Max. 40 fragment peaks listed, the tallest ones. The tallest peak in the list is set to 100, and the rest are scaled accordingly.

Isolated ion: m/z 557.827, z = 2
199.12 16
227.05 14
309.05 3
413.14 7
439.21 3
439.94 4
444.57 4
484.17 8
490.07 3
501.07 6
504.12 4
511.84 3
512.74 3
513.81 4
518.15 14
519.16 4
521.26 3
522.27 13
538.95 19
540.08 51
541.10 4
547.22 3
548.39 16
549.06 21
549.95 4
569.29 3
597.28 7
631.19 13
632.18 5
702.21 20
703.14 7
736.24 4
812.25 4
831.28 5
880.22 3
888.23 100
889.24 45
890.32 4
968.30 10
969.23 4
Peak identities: y5 at 518.15; y6 at 631.19; y7 at 702.21; y8 at 831.28; y9 at 888.23; y9^2+ at 444.57; b2 at 227.05; b5 at 484.17; b6 at 597.28; b8 at 812.25; b10 at 968.30; a2 at 199.12; a6 at 569.29; parent-18^2+ at 548.39; y5 13C at 519.16; y6 13C at 632.18; y7 13C at 703.14; y9 13C at 889.24; b10 13C at 969.23
Best match: LIGEALSQGVK, 99%
Modifications: none | Chemical formula: C49H87N13O16 | Calculated mass: 1113.6394 Da | Intensity explained: 64% | Bonds covered: 7 of 10 | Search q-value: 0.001 | Order taken from the database: S7-Q8, G9-V10

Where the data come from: Derived from Ceratopteris richardii. The sample: run type: fraction series; material: frond extract; extract: native extract, size exclusion chromatography. Digestion: trypsin. Spectrometer: Orbitrap Fusion. The fragment scans are low resolution (about ±0.5 m/z).